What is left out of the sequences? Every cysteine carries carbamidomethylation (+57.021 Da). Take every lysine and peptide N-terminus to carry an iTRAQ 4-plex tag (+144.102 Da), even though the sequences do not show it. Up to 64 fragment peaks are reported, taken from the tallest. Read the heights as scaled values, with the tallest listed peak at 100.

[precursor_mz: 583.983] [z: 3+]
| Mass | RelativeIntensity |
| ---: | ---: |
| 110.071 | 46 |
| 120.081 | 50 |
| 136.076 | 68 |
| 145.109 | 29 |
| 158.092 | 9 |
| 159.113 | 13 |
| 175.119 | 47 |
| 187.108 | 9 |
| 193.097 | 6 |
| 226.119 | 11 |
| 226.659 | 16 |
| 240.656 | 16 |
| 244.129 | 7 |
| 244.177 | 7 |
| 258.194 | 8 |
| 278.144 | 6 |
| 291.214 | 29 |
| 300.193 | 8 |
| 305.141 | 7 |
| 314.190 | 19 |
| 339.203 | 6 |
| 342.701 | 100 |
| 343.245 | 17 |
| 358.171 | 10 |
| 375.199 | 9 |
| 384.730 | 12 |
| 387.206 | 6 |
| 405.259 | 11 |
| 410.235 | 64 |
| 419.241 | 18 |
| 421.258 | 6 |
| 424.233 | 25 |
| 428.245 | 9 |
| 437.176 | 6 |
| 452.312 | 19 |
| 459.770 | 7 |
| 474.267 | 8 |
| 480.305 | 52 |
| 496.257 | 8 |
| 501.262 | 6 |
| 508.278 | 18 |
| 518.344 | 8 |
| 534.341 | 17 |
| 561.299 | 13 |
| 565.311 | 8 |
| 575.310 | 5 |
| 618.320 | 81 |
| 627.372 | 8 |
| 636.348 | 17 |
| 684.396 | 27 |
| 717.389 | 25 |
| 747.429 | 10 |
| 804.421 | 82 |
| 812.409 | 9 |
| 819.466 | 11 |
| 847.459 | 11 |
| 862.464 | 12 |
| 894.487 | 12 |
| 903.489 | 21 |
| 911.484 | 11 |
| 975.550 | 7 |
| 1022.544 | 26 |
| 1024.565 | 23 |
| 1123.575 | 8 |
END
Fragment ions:
* 175.119 = y1 +R
* 375.199 = y3 +AE
* 474.267 = y4 +V
* 561.299 = y5 +S
* 618.320 = y6 +G
* 717.389 = y7 +V
* 804.421 = y8 +S
* 903.489 = y9 +V
* 1123.575 = y11 +GY
* 244.177 = b1 +V
* 343.245 = b2 +V
* 480.305 = b3 +H
* 240.656 = b3(2+)
* 627.372 = b4 +F
* 314.190 = b4(2+)
* 684.396 = b5 +G
* 342.701 = b5(2+)
* 847.459 = b6 +Y
* 424.233 = b6(2+)
* 158.092 = y1-NH3
* 358.171 = y3-NH3
* 508.278 = b8-H2O(2+)
* 452.312 = a3
* 819.466 = a6
* 159.113 = internal VS-CO
* 187.108 = internal VS
* 226.119 = internal SVG-H2O
* 244.129 = internal SVG
* 110.071 = imm(H)
* 120.081 = imm(F)
* 136.076 = imm(Y)
* 145.109 = intact tag
Best hit: VVHFGYVSVGSVAER, very high, 99%
Mods: only the fixed ones | Calculated mass: 1748.9332 Da | Cleavages seen: 13 of 14 | Protein: Cilia- and flagella-associated protein 65 (Cfap65, Q3V0B4) | Position in protein: 287-301 | Taxon: Mus musculus | Neutral mass: 1748.927 Da

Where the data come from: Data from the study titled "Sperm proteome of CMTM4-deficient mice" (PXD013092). This sample is of Mus musculus origin. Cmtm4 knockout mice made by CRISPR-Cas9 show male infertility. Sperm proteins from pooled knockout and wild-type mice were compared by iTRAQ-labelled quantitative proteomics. Conditions of this sample: material: sperm; itraq mix: Cmtm4 knockout and wild type. The protein sample was treated with trypsin for digestion. Which instrument? Q Exactive.